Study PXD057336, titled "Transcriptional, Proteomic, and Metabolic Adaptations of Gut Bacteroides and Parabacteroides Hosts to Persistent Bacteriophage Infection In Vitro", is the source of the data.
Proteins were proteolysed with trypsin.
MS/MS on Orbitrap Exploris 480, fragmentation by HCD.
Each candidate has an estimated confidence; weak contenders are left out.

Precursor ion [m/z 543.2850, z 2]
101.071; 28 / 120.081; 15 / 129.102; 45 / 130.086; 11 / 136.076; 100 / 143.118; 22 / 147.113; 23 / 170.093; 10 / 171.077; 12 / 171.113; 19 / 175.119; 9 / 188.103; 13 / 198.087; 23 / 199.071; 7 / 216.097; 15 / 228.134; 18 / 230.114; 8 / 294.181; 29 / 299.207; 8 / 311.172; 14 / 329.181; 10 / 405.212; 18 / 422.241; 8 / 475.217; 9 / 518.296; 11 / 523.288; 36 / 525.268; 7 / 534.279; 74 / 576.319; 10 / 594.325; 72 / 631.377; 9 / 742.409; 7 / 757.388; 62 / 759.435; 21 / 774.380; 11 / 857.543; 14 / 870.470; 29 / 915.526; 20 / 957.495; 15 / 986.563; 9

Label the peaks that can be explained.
[(136.076, "Imm-Y"), (534.279, "prec-H2O²⁺"), (594.325, "y5"), (757.388, "y6"), (129.102, "y1-H2O"), (523.288, "y4"), (870.470, "y7"), (294.181, "y2"), (101.071, "a1"), (198.087, "b2-H2O"), (147.113, "y1"), (405.212, "y3-NH3"), (216.097, "b2"), (120.081, "Imm-F"), (311.172, "b3-H2O"), (188.103, "a2"), (130.086, "y1-NH3"), (774.380, "b7-H2O"), (329.181, "b3"), (576.319, "y5-H2O"), (475.217, "b4-NH3"), (422.241, "y3"), (230.114, "internal TQ"), (199.071, "b2-NH3")]

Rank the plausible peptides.
1) QSLYATQFK, probability 99%
Further peaks fit a co-eluting peptide: VAGVQIINSGK (2+, m/z 543.32): b2 171.113, b3 228.134, y5 518.296, y6 631.377, y7 759.435, y9 915.526, y10 986.563